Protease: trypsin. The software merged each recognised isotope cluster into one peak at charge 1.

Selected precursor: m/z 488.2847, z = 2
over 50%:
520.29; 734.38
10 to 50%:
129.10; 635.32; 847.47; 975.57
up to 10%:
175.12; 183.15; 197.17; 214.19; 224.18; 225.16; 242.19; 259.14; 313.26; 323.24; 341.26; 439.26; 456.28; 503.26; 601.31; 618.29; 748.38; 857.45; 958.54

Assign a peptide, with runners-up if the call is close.
KIVDPFTR - 0.99

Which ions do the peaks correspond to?
175.12 [y1]; 520.29 [y4]; 635.32 [y5]; 734.38 [y6]; 847.47 [y7]; 242.19 [b2]; 341.26 [b3]; 456.28 [b4]; 259.14 [y2-NH3]; 503.26 [y4-NH3]; 618.29 [y5-NH3]; 224.18 [b2-H2O]; 225.16 [b2-NH3]; 323.24 [b3-H2O]; 439.26 [b4-NH3]; 214.19 [a2]; 313.26 [a3]; 975.57 [precursor]

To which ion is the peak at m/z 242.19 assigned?
The identity of the m/z 242.19 peak is b2: the first 2 residues (KI), charge 1+.

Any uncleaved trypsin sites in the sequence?
Cleavage did not occur after K1; the total is 1.

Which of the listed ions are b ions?
b2, b3 and b4.